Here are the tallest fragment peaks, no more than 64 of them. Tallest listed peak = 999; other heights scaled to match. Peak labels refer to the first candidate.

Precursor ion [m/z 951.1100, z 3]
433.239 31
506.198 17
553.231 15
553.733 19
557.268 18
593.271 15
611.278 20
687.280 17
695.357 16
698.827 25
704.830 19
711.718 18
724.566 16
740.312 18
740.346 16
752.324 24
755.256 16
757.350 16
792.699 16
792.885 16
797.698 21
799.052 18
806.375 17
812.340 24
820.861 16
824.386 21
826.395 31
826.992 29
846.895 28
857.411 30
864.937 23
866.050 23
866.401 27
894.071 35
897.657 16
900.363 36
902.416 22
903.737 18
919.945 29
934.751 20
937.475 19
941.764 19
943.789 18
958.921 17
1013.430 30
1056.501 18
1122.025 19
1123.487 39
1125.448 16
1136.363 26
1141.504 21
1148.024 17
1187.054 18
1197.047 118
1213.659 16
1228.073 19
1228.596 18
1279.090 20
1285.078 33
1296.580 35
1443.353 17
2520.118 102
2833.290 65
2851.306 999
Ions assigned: y5 611.278 | y6 740.312 | y7 900.363 | y8 1013.430 | y9 1141.504 | y20 2520.118 | b6 695.357 | b7 824.386 | b8 937.475 | b13(2+) 806.375 | b15(2+) 919.945 | b17(2+) 1056.501 | y5-H2O 593.271 | y9-H2O 1123.487 | y19-H2O(2+) 1187.054 | precursor 2851.306
Peptide: FLAEPHELYLHC(cam)TVQLC(cam)EPDDHK (prob. 0.90)
Mods: carbamidomethylation on C12 and carbamidomethylation on C17 | Precursor error: -0.8 ppm | Bonds covered: 10 of 22 | Neutral mass: 2850.308 Da | Order taken from the database: F1-A3, E4-H6, Y9-T13, P19-K23

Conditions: The digest was prepared with trypsin. Analysis was carried out on timsTOF Pro.